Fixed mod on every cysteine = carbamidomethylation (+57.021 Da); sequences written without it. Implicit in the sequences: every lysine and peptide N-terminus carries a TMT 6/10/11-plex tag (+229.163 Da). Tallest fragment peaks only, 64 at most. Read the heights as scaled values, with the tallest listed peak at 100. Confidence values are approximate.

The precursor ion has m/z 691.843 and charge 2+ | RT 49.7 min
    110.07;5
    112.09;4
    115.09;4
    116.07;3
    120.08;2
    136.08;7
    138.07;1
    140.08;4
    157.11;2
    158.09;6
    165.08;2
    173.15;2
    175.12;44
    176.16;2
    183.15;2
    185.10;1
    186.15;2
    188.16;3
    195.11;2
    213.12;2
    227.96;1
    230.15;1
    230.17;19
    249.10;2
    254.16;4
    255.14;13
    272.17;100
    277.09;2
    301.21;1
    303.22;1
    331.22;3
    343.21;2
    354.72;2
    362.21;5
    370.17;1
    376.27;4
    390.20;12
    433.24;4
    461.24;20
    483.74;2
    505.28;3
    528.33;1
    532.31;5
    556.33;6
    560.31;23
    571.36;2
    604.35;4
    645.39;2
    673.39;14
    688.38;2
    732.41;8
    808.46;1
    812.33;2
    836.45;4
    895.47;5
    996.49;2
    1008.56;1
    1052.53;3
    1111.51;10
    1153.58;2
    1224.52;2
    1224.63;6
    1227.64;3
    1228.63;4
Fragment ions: 175.12 (y1), 272.17 (y2), 390.20 (b1), 461.24 (b2), 560.31 (b3), 673.39 (b4), 836.45 (b5), 996.49 (b6), 1111.51 (b7), 157.11 (y1-H2O), 158.09 (y1-NH3), 254.16 (y2-H2O), 255.14 (y2-NH3), 370.17 (y3-NH3), 362.21 (a1), 433.24 (a2), 532.31 (a3), 645.39 (a4), 808.46 (a5), 112.09 (imm R-NH3), 136.08 (imm Y), 230.17 (whole tag)
Match: CAVLYCDPR, secure, 99%
Modifications: only the fixed ones
Molecular formula: C56[13C]4H96N15[15N]O17S2
Theoretical neutral mass: 1381.6685 Da
Backbone bonds with an ion: 8 of 8
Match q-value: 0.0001
Precursor neutral mass: 1381.671 Da
Residues whose order the peaks leave open: none

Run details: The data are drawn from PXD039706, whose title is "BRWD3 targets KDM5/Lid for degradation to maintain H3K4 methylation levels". Organism(s): Drosophila melanogaster. 18-24 h embryos lysed in NP40 buffer; anti-HA magnetic bead IP; methanol/chloroform precipitation, trypsin digestion, TMT10plex labelling, pooled; MudPIT (C18/SCX) nanoLC-MS/MS with data-dependent HCD on Orbitrap. Sample conditions: material: embryos; time: 18-24 h after egg laying; extract: anti-HA immunoprecipitation; mixed conditions: BRWD3-HA IP and Oregon-R control IP, 3 replicates each. Digest: trypsin. Note that the data were acquired on Orbitrap Fusion with HCD fragmentation.